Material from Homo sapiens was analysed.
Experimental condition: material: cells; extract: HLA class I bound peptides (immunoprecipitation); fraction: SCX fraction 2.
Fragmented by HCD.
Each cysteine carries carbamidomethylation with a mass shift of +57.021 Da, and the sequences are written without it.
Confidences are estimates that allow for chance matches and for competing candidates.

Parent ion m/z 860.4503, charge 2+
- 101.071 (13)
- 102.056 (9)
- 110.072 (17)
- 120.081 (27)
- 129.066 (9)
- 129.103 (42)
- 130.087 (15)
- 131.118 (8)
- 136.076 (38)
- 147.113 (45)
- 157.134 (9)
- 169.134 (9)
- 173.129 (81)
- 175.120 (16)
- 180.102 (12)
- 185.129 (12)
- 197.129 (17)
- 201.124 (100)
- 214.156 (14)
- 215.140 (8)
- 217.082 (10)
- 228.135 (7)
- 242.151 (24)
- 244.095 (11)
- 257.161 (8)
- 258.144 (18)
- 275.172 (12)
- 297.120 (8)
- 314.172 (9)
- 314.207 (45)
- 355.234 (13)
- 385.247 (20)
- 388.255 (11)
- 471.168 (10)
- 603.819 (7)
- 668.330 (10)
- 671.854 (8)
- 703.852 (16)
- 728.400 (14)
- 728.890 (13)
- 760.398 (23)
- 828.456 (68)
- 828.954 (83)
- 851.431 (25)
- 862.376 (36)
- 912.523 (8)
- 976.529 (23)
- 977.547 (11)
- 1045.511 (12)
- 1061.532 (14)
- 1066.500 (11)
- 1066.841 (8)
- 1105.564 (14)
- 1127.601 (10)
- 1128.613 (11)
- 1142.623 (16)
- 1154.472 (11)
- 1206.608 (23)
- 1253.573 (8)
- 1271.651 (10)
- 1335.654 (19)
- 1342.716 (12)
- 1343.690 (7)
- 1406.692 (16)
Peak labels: 101.071 -> immonium Q; 102.056 -> immonium E; 129.103 -> y1-18; 130.087 -> y1-17; 147.113 -> y1; 157.134 -> int(LA-28); 173.129 -> a2; 185.129 -> int(LA); 201.124 -> b2; 214.156 -> int(LQ-28); 242.151 -> int(LQ); 257.161 -> y2-18; 258.144 -> y2-17; 275.172 -> y2; 314.172 -> int(LAE); 314.207 -> b3; 385.247 -> b4; 388.255 -> y3; 603.819 -> y10(2+); 668.330 -> y11(2+); 671.854 -> y12-64(2+); 703.852 -> y12(2+); 728.400 -> y13-64(2+); 760.398 -> y13(2+); 828.456 -> parent-64(2+); 828.954 -> parent-64(2+) M+1; 851.431 -> parent-18(2+); 912.523 -> y8-64; 976.529 -> y8; 1061.532 -> b10; 1105.564 -> y9; 1142.623 -> y10-64; 1206.608 -> y10; 1335.654 -> y11; 1406.692 -> y12
Proposed sequence: SILAETEGM(ox)LRDLQK - 99%
PTMs: oxidation on M9
Monoisotopic mass: 1718.8873 Da
Backbone bonds with an ion: 10 of 14
Taxon: Homo sapiens
Measured neutral mass: 1718.886 Da
Order taken from the database: S1-I2, G8-L10, R11-D12